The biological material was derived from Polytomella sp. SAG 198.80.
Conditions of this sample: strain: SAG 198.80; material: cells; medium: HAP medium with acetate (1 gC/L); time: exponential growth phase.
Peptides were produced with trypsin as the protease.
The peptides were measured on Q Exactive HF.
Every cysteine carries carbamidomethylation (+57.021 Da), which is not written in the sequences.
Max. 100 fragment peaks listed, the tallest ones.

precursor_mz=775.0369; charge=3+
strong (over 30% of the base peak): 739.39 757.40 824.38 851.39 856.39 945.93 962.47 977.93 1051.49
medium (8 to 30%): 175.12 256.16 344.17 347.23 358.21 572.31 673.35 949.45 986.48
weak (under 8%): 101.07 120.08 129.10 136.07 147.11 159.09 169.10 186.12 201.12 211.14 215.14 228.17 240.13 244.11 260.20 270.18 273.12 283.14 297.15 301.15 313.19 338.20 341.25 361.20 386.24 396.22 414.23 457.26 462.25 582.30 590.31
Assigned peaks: no ion series assigned
Potential peptides: no reliable match
Observed mass: 2322.089 Da